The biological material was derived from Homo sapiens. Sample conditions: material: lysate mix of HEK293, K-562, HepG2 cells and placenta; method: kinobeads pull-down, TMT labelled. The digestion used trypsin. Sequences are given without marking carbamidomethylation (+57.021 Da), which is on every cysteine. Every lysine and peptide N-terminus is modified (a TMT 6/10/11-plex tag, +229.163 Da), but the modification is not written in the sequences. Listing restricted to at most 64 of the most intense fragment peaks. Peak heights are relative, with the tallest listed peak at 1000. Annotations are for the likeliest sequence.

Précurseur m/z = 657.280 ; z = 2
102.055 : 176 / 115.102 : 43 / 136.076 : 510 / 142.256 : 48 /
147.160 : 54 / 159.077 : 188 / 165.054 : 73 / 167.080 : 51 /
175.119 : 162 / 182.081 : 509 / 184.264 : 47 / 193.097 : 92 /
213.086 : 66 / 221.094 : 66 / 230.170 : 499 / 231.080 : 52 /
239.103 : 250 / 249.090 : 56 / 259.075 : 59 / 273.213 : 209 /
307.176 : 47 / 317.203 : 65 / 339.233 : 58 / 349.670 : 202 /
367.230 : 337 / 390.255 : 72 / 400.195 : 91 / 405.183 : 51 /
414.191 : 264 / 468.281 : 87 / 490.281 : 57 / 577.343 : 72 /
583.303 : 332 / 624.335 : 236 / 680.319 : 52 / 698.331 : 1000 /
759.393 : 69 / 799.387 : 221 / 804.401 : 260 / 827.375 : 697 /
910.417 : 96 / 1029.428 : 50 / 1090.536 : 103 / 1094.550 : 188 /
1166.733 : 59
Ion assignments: 102.055: Imm-E, 136.076: Imm-Y, 159.077: int. TG, 182.081: y1, 221.094: y2-H2O, 230.170: cleaved tag, 231.080: int. M[Oxidation]T-H2O, 239.103: y2, 249.090: int. M[Oxidation]T, 339.233: a1, 349.670: b4(2+), 367.230: b1, 405.183: b5-H2O(2+), 414.191: b5(2+), 468.281: b2, 583.303: b3, 680.319: b4-H2O, 698.331: b4, 827.375: b5, 910.417: b6-CH4SO
Best hit: HTDDEM[Oxidation]TGY (near certain)
Cleavages seen: 7 of 8
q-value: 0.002
From protein: Mitogen-activated protein kinase 14 (MAPK14, Q16539)
Location: 174-182
Taxon: Homo sapiens
Neutral mass: 1312.545 Da